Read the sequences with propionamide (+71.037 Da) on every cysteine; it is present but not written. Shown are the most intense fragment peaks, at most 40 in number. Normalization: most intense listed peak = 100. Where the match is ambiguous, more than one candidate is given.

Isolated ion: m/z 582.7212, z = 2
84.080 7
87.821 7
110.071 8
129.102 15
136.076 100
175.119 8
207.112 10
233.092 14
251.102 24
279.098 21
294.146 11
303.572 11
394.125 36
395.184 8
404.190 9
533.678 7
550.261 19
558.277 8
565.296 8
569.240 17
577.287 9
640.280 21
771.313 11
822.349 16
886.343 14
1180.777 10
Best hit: YDDMATCM[+15.9949]K
Confidence: 0.99
Modified residues: oxidation on M8; Chemical formula: C46H73N11O18S3; Bond coverage: 5 of 8; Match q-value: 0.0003; Protein: 14-3-3 protein theta (YWHAQ, Q3SZI4); Precursor neutral mass: 1163.428 Da; Order not fixed by the main ion series: Y1-D2, T6-C7, M8-K9
Matched peaks:
mz,ion
84.080,Imm-K-NH3
129.102,y1-H2O
136.076,Imm-Y
251.102,a2
279.098,b2
294.146,y2
394.125,b3
569.240,y4
640.280,y5
771.313,y6
822.349,y7-CH4SO
886.343,y7

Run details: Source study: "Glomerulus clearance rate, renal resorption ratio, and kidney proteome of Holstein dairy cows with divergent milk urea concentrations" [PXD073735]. Derived from Bos taurus. The sample: strain: German Holstein; material: kidney cortex and medulla; medium: total mixed ration, 15% crude protein. The protease here was trypsin. Analysis was carried out on Q Exactive HF.